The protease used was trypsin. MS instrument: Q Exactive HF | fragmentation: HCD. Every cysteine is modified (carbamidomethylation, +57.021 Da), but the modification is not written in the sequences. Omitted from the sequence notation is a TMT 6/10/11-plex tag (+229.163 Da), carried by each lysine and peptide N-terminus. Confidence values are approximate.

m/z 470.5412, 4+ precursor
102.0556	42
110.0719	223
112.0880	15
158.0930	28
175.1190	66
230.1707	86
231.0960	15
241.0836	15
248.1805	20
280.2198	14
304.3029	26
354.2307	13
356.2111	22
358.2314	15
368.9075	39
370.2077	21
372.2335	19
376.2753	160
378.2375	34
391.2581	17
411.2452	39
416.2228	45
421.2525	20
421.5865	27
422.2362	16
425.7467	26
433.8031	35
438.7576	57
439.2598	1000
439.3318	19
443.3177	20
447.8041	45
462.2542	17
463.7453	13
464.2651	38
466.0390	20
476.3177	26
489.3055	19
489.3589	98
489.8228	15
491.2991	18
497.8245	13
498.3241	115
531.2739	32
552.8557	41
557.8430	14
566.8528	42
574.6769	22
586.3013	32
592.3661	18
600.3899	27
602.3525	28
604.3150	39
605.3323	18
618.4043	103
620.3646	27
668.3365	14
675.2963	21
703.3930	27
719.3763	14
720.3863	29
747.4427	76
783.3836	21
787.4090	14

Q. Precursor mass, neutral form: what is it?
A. 1878.136 Da, which is the difference m/z − 1.00728 multiplied by 4.

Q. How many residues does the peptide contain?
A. Number of residues: 10.

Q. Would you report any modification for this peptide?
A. No modification to report.

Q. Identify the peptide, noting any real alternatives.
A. KHGLTHEELK
Probability correct: 99%
Lower-ranked matches: n/a

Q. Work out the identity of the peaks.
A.
102.06,immonium E
110.07,immonium H
230.17,cleaved tag
354.23,b2-NH3++
376.28,y1+
378.24,b6+++
391.26,b3++
421.25,b7+++
421.59,b7+++ 13C
447.80,b4++
464.27,b8+++
466.04,parent-H2O++++
489.36,y2+
498.32,b5++
557.84,b6-H2O++
566.85,b6++
600.39,y3-H2O+
618.40,y3+
747.44,y4+

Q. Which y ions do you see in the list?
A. y1, y2, y3 and y4.

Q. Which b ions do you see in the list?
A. b3, b4, b5, b6, b7 and b8.

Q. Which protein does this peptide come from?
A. Thyroid hormone receptor-associated protein 3 (Thrap3, Q5M7V8), residues 685 to 694 (other genes whose proteins hold it: 1).